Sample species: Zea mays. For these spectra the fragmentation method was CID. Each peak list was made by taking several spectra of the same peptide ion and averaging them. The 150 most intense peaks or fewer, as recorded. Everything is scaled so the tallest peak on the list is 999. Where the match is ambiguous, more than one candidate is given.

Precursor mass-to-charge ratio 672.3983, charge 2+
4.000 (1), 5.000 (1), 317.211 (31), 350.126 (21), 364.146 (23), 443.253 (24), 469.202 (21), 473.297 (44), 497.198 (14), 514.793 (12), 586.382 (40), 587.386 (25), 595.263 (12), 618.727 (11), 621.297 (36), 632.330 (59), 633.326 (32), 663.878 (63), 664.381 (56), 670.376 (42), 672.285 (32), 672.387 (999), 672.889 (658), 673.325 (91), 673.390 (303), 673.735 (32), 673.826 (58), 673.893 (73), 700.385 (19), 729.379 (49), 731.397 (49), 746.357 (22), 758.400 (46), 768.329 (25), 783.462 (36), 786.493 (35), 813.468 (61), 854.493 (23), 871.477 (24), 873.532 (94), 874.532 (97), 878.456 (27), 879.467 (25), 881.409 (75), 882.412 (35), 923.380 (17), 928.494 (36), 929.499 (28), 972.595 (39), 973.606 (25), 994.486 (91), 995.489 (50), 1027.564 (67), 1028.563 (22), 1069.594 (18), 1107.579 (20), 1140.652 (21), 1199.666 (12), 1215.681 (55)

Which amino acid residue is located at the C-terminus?
Lysine (K)

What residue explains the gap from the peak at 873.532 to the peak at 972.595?
The two peaks differ by 99.063; this matches valine (V), residue mass 99.068.

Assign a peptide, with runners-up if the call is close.
KDQVSSLLGVLGK
Posterior probability: 0.99

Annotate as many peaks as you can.
317.211 y3, 473.297 y5, 586.382 y6, 786.493 y8, 873.532 y9, 972.595 y10, 1215.681 y12, 758.400 b7, 871.477 b8, 928.494 b9, 1027.564 b10, 1140.652 b11, 663.878 prec-NH3^2, 672.387 prec^2, 587.386 y6 iso1, 664.381 prec-NH3^2 iso1, 672.889 prec^2 iso1, 673.390 prec^2 iso2, 673.893 prec^2 iso3, 874.532 y9 iso1, 929.499 b9 iso1, 973.606 y10 iso1, 1028.563 b10 iso1